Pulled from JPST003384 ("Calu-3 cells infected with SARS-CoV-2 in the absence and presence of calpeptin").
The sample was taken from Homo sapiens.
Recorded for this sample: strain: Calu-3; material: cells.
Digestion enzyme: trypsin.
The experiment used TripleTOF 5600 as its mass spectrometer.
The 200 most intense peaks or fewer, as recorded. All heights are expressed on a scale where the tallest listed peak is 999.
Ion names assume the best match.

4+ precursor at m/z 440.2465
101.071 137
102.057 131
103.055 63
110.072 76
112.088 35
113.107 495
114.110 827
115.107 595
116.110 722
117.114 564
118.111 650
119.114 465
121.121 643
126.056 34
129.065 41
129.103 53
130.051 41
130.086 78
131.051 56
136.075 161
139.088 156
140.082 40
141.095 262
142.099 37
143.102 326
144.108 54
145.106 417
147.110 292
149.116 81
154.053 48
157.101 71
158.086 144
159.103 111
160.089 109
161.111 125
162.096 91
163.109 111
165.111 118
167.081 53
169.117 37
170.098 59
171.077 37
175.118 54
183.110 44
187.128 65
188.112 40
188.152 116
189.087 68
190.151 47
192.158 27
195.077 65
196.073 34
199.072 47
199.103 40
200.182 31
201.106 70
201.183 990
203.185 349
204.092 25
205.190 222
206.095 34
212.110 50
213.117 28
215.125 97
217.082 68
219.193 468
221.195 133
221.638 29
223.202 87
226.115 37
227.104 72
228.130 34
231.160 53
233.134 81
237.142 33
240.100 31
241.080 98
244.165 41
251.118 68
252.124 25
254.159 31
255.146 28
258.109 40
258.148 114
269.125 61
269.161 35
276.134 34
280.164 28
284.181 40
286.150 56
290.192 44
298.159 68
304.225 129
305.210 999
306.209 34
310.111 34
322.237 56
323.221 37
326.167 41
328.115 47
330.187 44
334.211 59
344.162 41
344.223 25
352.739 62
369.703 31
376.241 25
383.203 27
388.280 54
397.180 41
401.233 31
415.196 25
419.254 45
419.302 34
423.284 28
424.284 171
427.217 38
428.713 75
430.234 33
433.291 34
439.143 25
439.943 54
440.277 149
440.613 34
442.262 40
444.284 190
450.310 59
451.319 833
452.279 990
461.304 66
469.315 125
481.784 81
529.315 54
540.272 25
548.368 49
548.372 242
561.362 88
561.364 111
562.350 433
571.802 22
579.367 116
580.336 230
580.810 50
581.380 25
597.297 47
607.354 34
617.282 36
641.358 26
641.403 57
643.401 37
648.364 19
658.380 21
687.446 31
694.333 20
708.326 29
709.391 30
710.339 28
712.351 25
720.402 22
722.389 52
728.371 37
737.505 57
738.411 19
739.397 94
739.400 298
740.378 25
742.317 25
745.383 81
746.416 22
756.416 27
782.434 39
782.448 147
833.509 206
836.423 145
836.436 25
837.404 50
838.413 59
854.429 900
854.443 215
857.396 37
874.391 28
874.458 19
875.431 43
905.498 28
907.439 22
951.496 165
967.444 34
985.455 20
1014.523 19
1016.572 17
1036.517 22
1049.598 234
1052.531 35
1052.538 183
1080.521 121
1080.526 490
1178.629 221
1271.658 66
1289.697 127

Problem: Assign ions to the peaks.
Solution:
101.071  Q immonium
112.088  R-NH3 immonium
113.107  tag reporter
114.110  tag reporter
115.107  tag reporter
116.110  tag reporter
117.114  tag reporter
118.111  tag reporter
119.114  tag reporter
121.121  tag reporter
305.210  whole tag
344.223  y3-NH3++
352.739  y3++
383.203  ERP internal
397.180  EER-H2O internal
415.196  EER internal
424.284  a1
451.319  y1
452.279  b1
481.784  y5++
548.372  y2
580.336  b2
580.810  y7-H2O++
597.297  b7-NH3++
687.446  y3-NH3
709.391  b3
833.509  y4
907.439  b5-H2O
1049.598  y6
1178.629  y7

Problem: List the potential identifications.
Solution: (itraq8)-FQESEERPK(itraq8) (confidence 99%)

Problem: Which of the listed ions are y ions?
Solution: y1, y2, y3, y4, y5, y6 and y7.

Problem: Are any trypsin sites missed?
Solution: It has none.

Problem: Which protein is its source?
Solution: Heat shock 70 kDa protein 4 (HSPA4, P34932), residues 689 to 697.